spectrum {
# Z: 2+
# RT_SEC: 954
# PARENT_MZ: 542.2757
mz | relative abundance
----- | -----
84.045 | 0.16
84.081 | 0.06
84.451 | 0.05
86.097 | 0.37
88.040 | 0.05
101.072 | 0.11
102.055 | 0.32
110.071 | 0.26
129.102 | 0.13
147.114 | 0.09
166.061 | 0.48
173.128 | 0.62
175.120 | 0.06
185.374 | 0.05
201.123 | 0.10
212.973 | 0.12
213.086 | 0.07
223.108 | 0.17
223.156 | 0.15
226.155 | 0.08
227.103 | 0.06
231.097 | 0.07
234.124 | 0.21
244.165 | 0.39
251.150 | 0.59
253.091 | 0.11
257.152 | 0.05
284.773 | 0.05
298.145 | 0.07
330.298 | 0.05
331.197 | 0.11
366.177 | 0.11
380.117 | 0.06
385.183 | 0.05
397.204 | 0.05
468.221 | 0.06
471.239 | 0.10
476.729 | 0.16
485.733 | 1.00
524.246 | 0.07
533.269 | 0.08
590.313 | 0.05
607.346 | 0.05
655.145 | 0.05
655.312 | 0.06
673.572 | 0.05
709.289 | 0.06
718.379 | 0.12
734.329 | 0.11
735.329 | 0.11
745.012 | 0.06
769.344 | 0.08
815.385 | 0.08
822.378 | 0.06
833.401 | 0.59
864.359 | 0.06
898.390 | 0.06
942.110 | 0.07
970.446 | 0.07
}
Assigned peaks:
147.114	y1 +K
244.165	y2 +P
331.197	y3 +S
590.313	y6 +TSA
718.379	y7 +Q
833.401	y8 +D
485.733	y9++ +H
251.150	b2 +IH
366.177	b3 +D
298.145	b5++ +QT
129.102	y1-H2O
226.155	y2-H2O
815.385	y8-H2O
476.729	y9-H2O++
822.378	b8-H2O
223.156	a2
533.269	parent-H2O++
253.091	int(HD)
84.045	immonium Q-NH3
84.081	immonium K-NH3
86.097	immonium L/I
88.040	immonium D
101.072	immonium Q
110.071	immonium H
Putative peptide: IHDQTSASPK, 99%
PTMs: none
Formula: C45H74N14O17
Calculated monoisotopic mass: 1082.5356 Da
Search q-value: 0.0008
Species: Bos taurus
Measured neutral mass: 1082.537 Da

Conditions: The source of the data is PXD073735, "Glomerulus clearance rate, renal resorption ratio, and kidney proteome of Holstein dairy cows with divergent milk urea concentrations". Sample species: Bos taurus. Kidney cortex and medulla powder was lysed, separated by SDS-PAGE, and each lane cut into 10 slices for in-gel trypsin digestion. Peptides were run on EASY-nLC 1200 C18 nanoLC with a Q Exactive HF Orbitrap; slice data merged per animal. Experimental condition: strain: German Holstein; material: kidney cortex and medulla; medium: total mixed ration, 15% crude protein. The peptides come from proteins digested with trypsin. Analysis was carried out on Q Exactive HF.